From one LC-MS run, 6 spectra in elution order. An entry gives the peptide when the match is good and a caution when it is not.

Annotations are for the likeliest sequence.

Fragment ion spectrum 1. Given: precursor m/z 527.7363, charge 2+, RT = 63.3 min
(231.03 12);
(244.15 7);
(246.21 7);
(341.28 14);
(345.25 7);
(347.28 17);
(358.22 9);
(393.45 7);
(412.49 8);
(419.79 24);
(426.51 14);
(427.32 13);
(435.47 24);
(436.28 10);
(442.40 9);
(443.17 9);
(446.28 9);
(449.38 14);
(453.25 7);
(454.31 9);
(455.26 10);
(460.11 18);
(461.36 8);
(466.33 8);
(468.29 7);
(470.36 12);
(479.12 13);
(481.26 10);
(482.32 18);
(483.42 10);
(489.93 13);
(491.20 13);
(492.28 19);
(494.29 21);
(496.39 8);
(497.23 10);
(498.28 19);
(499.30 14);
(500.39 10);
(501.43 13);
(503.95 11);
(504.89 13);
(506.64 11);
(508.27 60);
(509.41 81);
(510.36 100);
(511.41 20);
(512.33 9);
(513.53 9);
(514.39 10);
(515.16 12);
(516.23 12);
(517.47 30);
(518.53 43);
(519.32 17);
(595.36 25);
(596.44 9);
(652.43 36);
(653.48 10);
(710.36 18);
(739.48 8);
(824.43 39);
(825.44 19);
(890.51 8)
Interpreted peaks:
| m/z | ion |
|---|---|
| 518.53 | precursor-H2O++ |
| 824.43 | y7 |
| 595.36 | y5 |
| 494.29 | y4 |
| 825.44 | y7 iso1 |
| 710.36 | y6 |
| 460.11 | b4 |
| 347.28 | y3 |
| 231.03 | b2 |
| 470.36 | y8++ |
| 596.44 | y5 iso1 |
| 246.21 | y2 |
| 345.25 | b3 |
Interpretation: N[+0.9840]DNDTFTVK
How sure: 95%
Close rivals: -

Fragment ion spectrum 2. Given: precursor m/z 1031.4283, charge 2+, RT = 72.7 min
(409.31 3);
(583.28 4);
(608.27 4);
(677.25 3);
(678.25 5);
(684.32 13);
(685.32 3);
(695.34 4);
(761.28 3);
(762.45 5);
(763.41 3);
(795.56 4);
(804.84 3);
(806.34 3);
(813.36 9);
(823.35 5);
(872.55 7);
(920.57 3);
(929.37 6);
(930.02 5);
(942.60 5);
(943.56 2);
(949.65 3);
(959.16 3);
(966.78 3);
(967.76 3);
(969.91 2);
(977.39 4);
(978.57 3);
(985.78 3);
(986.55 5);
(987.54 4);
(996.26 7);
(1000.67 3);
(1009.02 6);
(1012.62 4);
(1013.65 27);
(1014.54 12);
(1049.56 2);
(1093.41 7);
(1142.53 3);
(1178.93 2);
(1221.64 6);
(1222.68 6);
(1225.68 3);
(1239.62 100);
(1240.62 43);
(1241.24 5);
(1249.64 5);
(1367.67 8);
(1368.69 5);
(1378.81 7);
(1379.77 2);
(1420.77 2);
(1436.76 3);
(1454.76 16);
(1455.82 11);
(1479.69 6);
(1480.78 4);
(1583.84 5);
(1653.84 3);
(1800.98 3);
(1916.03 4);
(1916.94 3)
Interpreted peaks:
| m/z | ion |
|---|---|
| 1239.62 | y10 |
| 1240.62 | y10 iso1 |
| 1013.65 | y8 |
| 1454.76 | y12 |
| 684.32 | y5 |
| 1014.54 | y8 iso1 |
| 1455.82 | y12 iso1 |
| 813.36 | y6 |
| 1367.67 | y11 |
| 872.55 | y14++ |
| 1378.81 | b12 |
| 1479.69 | b13 |
| 1368.69 | y11 iso1 |
| 1249.64 | b11 |
| 942.60 | y7 |
| 823.35 | b7 |
| 1583.84 | y13 |
| 678.25 | b6-NH3 |
| 695.34 | b6 |
| 583.28 | y4 |
| 1916.03 | b16 |
| 608.27 | b5 |
| 1480.78 | b13 iso1 |
| 1916.94 | b16 iso1 |
| 1142.53 | y9 |
| 806.34 | b7-NH3 |
| 685.32 | y5 iso1 |
| 409.31 | y3 |
| 677.25 | b6-H2O |
| 1800.98 | b15 |
| 1653.84 | b14 |
| 1436.76 | y12-H2O |
| 920.57 | b8 |
| 1379.77 | b12 iso1 |
| 1049.56 | b9 |
| 943.56 | y7 iso1 |
Interpretation: GFNC[+57.0215]ESKPEAEETC[+71.0371]FDK
How sure: 90%
Close rivals: -

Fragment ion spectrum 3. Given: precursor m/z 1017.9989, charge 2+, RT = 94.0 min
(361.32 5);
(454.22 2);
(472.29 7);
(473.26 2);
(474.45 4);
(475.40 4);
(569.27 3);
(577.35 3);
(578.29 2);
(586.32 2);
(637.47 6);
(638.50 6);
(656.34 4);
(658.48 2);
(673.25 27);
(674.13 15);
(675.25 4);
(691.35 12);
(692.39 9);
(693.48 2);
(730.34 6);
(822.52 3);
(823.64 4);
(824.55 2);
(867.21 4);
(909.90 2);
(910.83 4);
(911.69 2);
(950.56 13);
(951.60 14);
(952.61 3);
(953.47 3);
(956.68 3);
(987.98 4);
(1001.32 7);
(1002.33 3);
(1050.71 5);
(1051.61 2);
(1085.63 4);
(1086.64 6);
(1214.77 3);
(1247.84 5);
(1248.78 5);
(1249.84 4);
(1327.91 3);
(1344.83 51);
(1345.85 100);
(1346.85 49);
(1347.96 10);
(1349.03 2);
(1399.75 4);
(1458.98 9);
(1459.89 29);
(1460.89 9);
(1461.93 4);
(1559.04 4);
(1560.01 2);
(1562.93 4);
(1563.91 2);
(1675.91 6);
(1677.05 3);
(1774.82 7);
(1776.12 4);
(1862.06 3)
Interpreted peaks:
| m/z | ion |
|---|---|
| 1344.83 | y12 |
| 673.25 | y12++ or b6-H2O |
| 951.60 | y17-H2O++ |
| 950.56 | y8 |
| 691.35 | b6 |
| 1458.98 | y13 |
| 637.47 | y5 |
| 1247.84 | y11 |
| 361.32 | y3 |
| 1248.78 | y11 iso1 |
| 474.45 | y4 |
| 1085.63 | b10 |
| 577.35 | b5 |
| 822.52 | y7 |
Interpretation: DTSC[+71.0371]VNPPTVQNAYIVSR
How sure: 70%
Close rivals: another sequence or form, 30%

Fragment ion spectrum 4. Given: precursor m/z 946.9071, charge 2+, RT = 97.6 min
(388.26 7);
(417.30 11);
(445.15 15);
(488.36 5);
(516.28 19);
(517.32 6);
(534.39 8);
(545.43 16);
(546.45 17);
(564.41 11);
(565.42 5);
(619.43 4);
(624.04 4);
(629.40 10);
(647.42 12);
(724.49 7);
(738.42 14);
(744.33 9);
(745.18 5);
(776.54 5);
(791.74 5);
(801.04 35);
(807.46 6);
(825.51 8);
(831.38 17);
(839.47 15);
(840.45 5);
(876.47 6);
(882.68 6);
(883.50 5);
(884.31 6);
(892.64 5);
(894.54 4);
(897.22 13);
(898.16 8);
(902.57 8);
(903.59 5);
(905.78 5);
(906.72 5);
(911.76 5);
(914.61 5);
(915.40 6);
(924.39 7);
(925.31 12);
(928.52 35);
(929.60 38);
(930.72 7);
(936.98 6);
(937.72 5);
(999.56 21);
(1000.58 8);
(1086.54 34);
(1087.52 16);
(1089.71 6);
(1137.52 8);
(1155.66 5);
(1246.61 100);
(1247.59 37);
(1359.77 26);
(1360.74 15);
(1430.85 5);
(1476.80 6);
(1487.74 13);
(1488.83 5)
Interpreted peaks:
| m/z | ion |
|---|---|
| 1246.61 | y10 |
| 1247.59 | y10 iso1 |
| 801.04 | y14++ |
| 1086.54 | y9 |
| 1359.77 | y11 |
| 999.56 | y8 |
| 516.28 | b5-H2O |
| 546.45 | y5-H2O |
| 1087.52 | y9 iso1 |
| 1360.74 | y11 iso1 |
| 839.47 | y7 |
| 738.42 | y6 |
| 1487.74 | y13 |
| 647.42 | b6 |
| 417.30 | y4 |
| 564.41 | y5 |
| 629.40 | b6-H2O |
| 744.33 | y13++ |
| 534.39 | b5 |
| 1000.58 | y8 iso1 |
| 1137.52 | b10-H2O |
| 388.26 | b3-H2O |
| 876.47 | b8-H2O |
| 882.68 | y15++ |
| 1476.80 | b12 |
| 807.46 | b7 |
| 1488.83 | y13 iso1 |
| 565.42 | y5 iso1 |
| 1155.66 | b10 |
| 840.45 | y7 iso1 |
| 624.04 | y10++ |
| 619.43 | a6 |
| 894.54 | b8 |
Interpretation: EYLGAIC[+57.0215]SC[+57.0215]TC[+71.0371]FGGQR
How sure: 90%
Close rivals: -

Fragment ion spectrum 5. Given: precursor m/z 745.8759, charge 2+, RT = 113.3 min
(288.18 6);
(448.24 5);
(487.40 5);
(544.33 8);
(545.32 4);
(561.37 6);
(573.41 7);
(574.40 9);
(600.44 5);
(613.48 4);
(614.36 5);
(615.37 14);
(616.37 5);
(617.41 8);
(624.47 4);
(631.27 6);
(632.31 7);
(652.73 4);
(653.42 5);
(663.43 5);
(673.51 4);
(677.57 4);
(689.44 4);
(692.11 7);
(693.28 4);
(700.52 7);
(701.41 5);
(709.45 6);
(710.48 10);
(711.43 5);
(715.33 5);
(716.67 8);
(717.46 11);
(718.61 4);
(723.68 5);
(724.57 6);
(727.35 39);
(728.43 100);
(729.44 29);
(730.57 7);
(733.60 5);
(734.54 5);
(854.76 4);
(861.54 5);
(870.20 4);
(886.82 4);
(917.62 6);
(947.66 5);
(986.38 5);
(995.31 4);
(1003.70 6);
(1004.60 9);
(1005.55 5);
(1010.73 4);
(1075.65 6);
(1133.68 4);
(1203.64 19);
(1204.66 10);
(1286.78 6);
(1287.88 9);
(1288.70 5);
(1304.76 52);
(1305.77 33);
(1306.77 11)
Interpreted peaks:
| m/z | ion |
|---|---|
| 728.43 | b7-H2O |
| 1304.76 | b13 |
| 727.35 | y8-H2O |
| 1305.77 | b13 iso1 |
| 729.44 | b7-H2O iso1 |
| 1203.64 | b12 |
| 1204.66 | b12 iso1 |
| 1004.60 | y11 |
| 574.40 | b5 |
| 544.33 | y6 |
| 288.18 | y3 |
| 1075.65 | b10 |
| 631.27 | y7 |
| 1286.78 | b13-H2O |
| 614.36 | y7-NH3 |
| 487.40 | b4 |
| 947.66 | b9 |
| 1005.55 | y11 iso1 |
| 986.38 | y11-H2O |
| 545.32 | y6 iso1 |
| 689.44 | b6 |
Interpretation: LLLFSDGNSQGATPA
How sure: 99%
Close rivals: -

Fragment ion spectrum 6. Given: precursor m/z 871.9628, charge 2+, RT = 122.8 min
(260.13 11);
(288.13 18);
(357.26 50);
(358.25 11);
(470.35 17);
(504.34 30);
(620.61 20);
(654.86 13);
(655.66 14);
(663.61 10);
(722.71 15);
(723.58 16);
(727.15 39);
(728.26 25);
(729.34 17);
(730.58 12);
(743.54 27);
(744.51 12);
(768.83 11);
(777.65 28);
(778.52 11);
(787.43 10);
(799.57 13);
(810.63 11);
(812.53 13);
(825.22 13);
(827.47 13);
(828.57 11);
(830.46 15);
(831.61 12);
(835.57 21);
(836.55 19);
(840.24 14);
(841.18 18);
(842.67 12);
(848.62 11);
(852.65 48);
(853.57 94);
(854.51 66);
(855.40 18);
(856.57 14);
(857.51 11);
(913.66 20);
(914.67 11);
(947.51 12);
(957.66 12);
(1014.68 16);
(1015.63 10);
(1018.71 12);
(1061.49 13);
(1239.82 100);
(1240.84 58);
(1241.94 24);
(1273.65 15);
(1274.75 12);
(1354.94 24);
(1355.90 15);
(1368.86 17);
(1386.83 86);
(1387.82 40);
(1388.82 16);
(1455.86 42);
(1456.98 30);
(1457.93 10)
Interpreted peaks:
| m/z | ion |
|---|---|
| 1239.82 | y11 |
| 1386.83 | b12 |
| 1240.84 | y11 iso1 |
| 357.26 | y3 |
| 1455.86 | y13 |
| 1387.82 | b12 iso1 |
| 1456.98 | y13 iso1 |
| 504.34 | b4 |
| 743.54 | y6 |
| 1354.94 | y12 |
| 913.66 | y8 |
| 620.61 | y11++ |
| 288.13 | b2 |
| 470.35 | y4 |
| 1368.86 | b12-H2O |
| 1014.68 | y9 |
| 830.46 | b7 |
| 1355.90 | y12 iso1 |
| 1273.65 | b11 |
| 812.53 | b7-H2O |
| 744.51 | y6 iso1 |
| 1274.75 | b11 iso1 |
| 260.13 | y2 or a2 |
| 914.67 | y8 iso1 |
| 358.25 | y3 iso1 |
| 1015.63 | y9 iso1 |
Interpretation: C[+71.0371]ITDPQTGLC[+57.0215]LLPLK
How sure: 75%
Close rivals: another sequence or form, 25%

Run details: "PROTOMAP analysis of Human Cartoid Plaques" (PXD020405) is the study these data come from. Taxon: Homo sapiens. Experimental condition: material: carotid atherosclerotic plaque tissue; clinical group: carotid atherosclerosis; method: SDS-PAGE in-gel tryptic digest, label-free LC-MS/MS; fraction: gel band 3. The protease used was trypsin. Fragmentation: CID. Fragment m/z values are accurate only to about 0.5.